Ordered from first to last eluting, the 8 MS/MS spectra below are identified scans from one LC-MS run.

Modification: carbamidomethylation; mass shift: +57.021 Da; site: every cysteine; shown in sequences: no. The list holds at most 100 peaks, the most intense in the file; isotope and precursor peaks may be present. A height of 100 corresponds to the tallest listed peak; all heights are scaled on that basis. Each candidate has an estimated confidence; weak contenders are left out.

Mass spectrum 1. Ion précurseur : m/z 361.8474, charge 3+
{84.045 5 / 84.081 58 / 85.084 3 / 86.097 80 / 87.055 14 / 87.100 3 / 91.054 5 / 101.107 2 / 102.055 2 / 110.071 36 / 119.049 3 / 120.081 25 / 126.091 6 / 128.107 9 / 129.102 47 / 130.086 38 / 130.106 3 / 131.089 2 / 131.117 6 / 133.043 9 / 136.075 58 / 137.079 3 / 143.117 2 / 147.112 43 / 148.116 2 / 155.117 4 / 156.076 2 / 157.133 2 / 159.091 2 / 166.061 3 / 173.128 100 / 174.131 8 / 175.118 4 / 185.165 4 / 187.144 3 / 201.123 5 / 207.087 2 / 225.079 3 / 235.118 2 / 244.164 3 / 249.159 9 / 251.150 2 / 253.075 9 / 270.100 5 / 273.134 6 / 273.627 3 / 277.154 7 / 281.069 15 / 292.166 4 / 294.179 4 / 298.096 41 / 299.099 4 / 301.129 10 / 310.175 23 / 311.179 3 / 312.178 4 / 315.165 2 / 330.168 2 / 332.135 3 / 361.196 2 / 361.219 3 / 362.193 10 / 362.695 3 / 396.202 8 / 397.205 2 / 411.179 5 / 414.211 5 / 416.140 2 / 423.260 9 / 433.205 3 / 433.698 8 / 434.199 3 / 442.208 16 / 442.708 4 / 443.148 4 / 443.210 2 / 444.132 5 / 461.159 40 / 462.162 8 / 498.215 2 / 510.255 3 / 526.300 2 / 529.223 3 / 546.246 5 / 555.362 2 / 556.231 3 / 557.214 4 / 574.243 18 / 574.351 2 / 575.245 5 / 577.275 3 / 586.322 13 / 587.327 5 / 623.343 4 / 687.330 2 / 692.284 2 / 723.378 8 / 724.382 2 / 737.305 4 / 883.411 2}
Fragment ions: y1 +K (147.112) | y2 +Y (310.175) | y3 +L (423.260) | y4 +Y (586.322) | y5 +H (723.378) | y6 +C (883.411) | y6 2+ (442.208) | b2 +SL (201.123) | b4 +CH (498.215) | y1-H2O (129.102) | y1-NH3 (130.086) | y2-H2O (292.166) | y6-NH3 2+ (433.698) | a2 (173.128) | int(YL-CO) (249.159) | int(CH-CO) (270.100) | int(HY-CO) (273.134) | int(YL) (277.154) | int(CH) (298.096) | int(HY) (301.129) | int(LCH) (411.179) | int(HYL) (414.211) | int(CHY) (461.159) | int(LCHY) (574.243) | int(HYLY) (577.275) | imm K-NH3 (84.081) | imm L/I (86.097) | imm K (101.107) | imm H (110.071) | imm C(cam) (133.043) | imm Y (136.075) | imm K-NH3 isotope (85.084) | imm L/I isotope (87.100) | y1-H2O isotope (130.106) | y1-NH3 isotope (131.089) | imm Y isotope (137.079) | y1 isotope (148.116) | a2 isotope (174.131) | int(CH) isotope (299.099) | y2 isotope (311.179) | y6-NH3 2+ isotope (434.199) | y6 2+ isotope (442.708) | y6 2+ 2nd isotope (443.210) | int(CHY) isotope (462.162) | int(LCHY) isotope (575.245) | y4 isotope (587.327) | y5 isotope (724.382)
Best hit: SLCHYLYK
Conf.: 99%
Neutral mass: 1082.520 Da

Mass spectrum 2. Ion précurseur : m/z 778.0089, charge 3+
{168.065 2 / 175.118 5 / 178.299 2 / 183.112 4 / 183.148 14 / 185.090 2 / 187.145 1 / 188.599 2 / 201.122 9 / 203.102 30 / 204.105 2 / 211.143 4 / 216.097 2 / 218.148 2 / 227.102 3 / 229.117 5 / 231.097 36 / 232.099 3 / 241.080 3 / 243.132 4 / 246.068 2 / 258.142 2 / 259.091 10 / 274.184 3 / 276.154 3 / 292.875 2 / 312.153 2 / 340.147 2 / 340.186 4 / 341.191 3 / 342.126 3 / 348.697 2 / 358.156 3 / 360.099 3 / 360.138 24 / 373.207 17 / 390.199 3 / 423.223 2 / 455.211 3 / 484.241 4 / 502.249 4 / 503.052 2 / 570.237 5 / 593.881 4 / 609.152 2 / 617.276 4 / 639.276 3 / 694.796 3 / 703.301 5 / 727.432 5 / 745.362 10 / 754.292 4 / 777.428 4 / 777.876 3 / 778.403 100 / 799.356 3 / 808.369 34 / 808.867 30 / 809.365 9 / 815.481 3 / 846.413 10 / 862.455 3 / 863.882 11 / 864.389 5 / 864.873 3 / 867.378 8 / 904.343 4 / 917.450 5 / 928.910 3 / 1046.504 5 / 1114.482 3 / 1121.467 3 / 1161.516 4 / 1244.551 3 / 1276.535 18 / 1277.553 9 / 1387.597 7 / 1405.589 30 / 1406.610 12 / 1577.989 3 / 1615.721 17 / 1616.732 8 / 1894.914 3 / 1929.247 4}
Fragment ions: y2 +EK (276.154) | y3 +P (373.207) | y4 +E (502.249) | y5 +D (617.276) | y6 +K (745.362) | y7 +T (846.413) | y8 +A (917.450) | y9 +E (1046.504) | y10 +D (1161.516) | y11 +D (1276.535) | y12 +E (1405.589) | y12 2+ (703.301) | y14 +PI (1615.721) | y14 2+ (808.369) | b2 +TE (231.097) | b3 +E (360.138) | y2-H2O (258.142) | y4-H2O (484.241) | y12-H2O (1387.597) | y12-NH3 2+ (694.796) | y14-H2O 2+ (799.356) | y15-H2O 2+ (863.882) | y16-NH3 2+ (928.910) | b3-H2O (342.126) | b5-H2O (570.237) | a2 (203.102) | int(PI-CO) (183.148) | int(EV-CO) (201.122) | int(PI) (211.143) | int(EP) (227.102) | int(EV) (229.117) | int(EE-H2O) (241.080) | int(IE) (243.132) | int(EE) (259.091) | int(EEV-H2O) (340.147) | int(EPI) (340.186) | int(EEV) (358.156) | int(EDD) (360.099) | int(VEEP) (455.211) | a2 isotope (204.105) | b2 isotope (232.099) | y14 2+ isotope (808.867) | y14 2+ 2nd isotope (809.365) | y15-H2O 2+ isotope (864.389) | y14 isotope (1616.732)
Best hit: TEEVEEPIEDDEATKDEPEK
Conf.: 99%
Neutral mass: 2331.005 Da

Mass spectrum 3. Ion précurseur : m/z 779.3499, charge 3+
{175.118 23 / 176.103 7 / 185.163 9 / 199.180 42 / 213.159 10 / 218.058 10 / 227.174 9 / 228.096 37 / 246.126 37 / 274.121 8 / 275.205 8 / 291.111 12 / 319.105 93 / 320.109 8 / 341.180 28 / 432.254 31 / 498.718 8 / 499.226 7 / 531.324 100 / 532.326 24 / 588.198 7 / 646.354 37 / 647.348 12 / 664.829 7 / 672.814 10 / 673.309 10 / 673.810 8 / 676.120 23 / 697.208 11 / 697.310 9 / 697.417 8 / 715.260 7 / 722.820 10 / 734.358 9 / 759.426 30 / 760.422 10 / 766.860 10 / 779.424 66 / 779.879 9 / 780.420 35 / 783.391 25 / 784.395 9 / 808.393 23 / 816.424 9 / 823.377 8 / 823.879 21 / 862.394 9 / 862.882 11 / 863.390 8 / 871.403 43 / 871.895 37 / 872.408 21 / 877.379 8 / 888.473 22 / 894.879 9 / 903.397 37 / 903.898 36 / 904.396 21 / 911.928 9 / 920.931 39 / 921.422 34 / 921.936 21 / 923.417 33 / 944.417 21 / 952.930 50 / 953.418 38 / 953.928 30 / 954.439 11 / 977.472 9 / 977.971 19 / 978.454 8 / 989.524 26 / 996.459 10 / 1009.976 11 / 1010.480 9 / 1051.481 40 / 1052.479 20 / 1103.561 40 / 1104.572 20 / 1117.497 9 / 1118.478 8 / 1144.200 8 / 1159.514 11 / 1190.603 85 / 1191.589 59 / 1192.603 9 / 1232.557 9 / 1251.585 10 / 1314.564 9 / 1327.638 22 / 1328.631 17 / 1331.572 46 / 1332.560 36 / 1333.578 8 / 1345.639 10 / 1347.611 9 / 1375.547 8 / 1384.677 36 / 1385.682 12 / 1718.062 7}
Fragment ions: y1 +R (175.118) | y4 +GSL (432.254) | y5 +V (531.324) | y6 +D (646.354) | y7 +I (759.426) | y8 +E (888.473) | y9 +T (989.524) | y10 +N (1103.561) | y11 +S (1190.603) | y12 +H (1327.638) | y13 +G (1384.677) | y15 2+ +NM[+15.9949] (823.377) | y16 2+ +C (903.397) | y17 2+ +V (952.930) | b3 +TGC (319.105) | y16-NH3 2+ (894.879) | y17-CH4SO 2+ (920.931) | y17-NH3 2+ (944.417) | a3 (291.111) | b3 isotope (320.109) | y5 isotope (532.326) | y16 2+ isotope (903.898) | y16 2+ 2nd isotope (904.396) | y10 isotope (1104.572) | y12 isotope (1328.631) | y13 isotope (1385.682)
Best hit: TGCIVCNM[+15.9949]GHSNTEIDVGSLR
Conf.: 99%
Neutral mass: 2335.028 Da

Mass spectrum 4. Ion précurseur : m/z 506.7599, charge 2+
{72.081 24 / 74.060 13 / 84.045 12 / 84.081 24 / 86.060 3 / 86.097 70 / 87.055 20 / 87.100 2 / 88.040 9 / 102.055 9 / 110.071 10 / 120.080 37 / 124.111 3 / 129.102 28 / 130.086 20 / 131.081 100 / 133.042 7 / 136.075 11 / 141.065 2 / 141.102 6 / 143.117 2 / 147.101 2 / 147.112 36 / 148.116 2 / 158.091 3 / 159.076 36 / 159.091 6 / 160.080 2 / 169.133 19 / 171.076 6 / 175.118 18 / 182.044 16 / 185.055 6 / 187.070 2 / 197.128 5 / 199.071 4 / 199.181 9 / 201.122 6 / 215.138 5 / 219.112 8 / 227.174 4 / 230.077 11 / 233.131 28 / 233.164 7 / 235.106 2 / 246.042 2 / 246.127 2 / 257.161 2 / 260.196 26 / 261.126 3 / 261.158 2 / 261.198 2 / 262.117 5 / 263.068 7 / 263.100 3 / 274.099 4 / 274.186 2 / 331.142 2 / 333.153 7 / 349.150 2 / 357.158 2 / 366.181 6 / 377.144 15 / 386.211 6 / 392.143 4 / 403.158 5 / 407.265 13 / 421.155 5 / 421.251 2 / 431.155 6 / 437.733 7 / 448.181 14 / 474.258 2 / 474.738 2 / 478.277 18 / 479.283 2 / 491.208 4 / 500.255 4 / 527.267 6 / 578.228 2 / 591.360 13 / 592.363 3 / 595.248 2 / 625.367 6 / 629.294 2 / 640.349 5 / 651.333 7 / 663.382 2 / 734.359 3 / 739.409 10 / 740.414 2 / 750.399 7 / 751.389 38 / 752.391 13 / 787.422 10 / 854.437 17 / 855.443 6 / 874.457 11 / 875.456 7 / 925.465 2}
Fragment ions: y1 +K (147.112) | y2 +I (260.196) | y3 +F (407.265) | y5 +FA (625.367) | y6 +N (739.409) | y7 +D (854.437) | y8 +A (925.465) | b2 +SA (159.076) | b3 +D (274.099) | y1-H2O (129.102) | y1-NH3 (130.086) | b2-H2O (141.065) | a2 (131.081) | int(NFA) (333.153) | int(FAF) (366.181) | int(DNF) (377.144) | int(ADNF) (448.181) | imm K-NH3 (84.081) | imm L/I (86.097) | imm N (87.055) | imm D (88.040) | imm F (120.080) | imm L/I isotope (87.100) | y1 isotope (148.116) | b2 isotope (160.080) | y2 isotope (261.198) | y6 isotope (740.414) | y7 isotope (855.443)
Best hit: SADNFAFIK
Conf.: 99%
Neutral mass: 1011.505 Da

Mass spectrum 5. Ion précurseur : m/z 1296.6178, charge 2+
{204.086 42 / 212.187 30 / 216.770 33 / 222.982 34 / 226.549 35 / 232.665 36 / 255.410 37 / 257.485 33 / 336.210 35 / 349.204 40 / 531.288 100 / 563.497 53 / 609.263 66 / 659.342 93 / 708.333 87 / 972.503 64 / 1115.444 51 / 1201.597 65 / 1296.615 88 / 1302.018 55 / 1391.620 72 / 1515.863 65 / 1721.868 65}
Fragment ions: y5 (531.288) | y6 +Q (659.342) | y9 +AEI (972.503) | y11 +TQ (1201.597) | y15 (1721.868) | b5 (609.263) | b6 +V (708.333) | b9 +YDE (1115.444) | b11 +YL (1391.620) | precursor 2+ (1296.615)
Best hit: NLEHDVYDEYLTQAEIQGNVNK
Conf.: 90%
Neutral mass: 2591.221 Da

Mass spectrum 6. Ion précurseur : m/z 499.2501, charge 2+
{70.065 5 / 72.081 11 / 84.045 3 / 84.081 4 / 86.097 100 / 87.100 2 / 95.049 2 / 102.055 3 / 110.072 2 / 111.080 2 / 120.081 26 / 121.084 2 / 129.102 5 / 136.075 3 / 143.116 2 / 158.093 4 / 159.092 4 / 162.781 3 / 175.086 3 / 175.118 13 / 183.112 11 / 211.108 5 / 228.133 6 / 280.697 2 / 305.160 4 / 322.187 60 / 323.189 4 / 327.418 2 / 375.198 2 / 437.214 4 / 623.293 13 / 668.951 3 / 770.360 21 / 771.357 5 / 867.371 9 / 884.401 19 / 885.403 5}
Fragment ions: y1 +R (175.118) | y2 +F (322.187) | y3 +D (437.214) | y4 +W (623.293) | y5 +F (770.360) | y6 +N (884.401) | b2 +IN (228.133) | b3 +F (375.198) | y1-NH3 (158.093) | y2-NH3 (305.160) | y6-NH3 (867.371) | b2-NH3 (211.108) | imm L/I (86.097) | imm F (120.081) | imm W (159.092) | imm L/I isotope (87.100) | imm F isotope (121.084) | y2 isotope (323.189) | y5 isotope (771.357) | y6 isotope (885.403)
Best hit: INFWDFR
Conf.: 99%
Neutral mass: 996.486 Da

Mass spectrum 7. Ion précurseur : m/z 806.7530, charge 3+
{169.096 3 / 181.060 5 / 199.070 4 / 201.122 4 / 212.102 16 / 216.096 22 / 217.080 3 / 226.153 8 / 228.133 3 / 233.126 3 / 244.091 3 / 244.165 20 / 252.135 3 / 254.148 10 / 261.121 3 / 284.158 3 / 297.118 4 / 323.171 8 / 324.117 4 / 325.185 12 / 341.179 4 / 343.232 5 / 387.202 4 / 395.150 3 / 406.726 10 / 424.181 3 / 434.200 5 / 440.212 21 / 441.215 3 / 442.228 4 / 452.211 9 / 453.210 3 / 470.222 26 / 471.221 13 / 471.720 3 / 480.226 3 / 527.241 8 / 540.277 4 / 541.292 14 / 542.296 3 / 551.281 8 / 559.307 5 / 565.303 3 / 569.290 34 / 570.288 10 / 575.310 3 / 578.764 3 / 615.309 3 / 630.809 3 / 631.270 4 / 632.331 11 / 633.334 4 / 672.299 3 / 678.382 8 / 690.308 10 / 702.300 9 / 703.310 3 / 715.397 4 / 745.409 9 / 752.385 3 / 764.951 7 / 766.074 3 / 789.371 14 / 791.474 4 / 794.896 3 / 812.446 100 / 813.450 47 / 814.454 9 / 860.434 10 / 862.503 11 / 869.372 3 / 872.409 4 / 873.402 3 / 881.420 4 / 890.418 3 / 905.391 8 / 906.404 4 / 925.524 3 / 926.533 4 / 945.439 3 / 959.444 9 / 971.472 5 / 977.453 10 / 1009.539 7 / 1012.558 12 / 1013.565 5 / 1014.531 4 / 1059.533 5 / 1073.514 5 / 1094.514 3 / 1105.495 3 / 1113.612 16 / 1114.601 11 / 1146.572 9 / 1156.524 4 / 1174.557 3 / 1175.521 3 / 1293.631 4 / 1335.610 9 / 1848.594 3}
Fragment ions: y2 +PK (244.165) | y3 +V (343.232) | y5 +SE (559.307) | y7 +GV (715.397) | y8 +P (812.446) | y8 2+ (406.726) | y9 +I (925.524) | y10 +S (1012.558) | y11 +T (1113.612) | b2 +SQ (216.096) | b5 +PNI (540.277) | b8 +DSY (905.391) | b10 +VT (1105.495) | y2-H2O (226.153) | y5-H2O (541.292) | b2-NH3 (199.070) | b11-NH3 (1175.521) | int(PGV) (254.148) | int(PNI) (325.185) | int(PGVS) (341.179) | int(PNID) (440.212) | int(PGVSE) (470.222) | int(PNIDS) (527.241) | int(PGVSEV) (569.290) | int(PNIDSY) (690.308) | int(PNID) isotope (441.215) | int(PGVSE) isotope (471.221) | y5-H2O isotope (542.296) | y8 isotope (813.450) | y8 2nd isotope (814.454) | y10 isotope (1013.565)
Best hit: SQPNIDSYVTSITSIPGVSEVPK
Conf.: 99%
Neutral mass: 2417.237 Da

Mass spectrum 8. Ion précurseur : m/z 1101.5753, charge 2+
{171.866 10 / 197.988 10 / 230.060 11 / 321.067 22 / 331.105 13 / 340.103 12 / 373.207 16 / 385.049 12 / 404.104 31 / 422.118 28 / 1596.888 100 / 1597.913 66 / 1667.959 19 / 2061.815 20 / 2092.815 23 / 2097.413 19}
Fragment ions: y3 +PEK (373.207) | y15 (1596.888) | y16 +A (1667.959) | b2 +CC (321.067) | b3 +T (422.118) | b3-H2O (404.104)
Best hit: CCTIAPGLFNTPLLASLPEK
Conf.: 90%
Neutral mass: 2201.136 Da

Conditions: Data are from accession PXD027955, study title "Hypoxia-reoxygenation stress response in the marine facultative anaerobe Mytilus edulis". Sample species: Mytilus edulis. Digestive gland mitochondria; Pro-Q Diamond phosphoprotein enrichment; short SDS-PAGE, in-gel reduction, alkylation, trypsin digestion, StageTip cleanup; nano-LC reversed phase ESI-MS/MS on Q Exactive Plus, label-free. Protein cleavage by trypsin.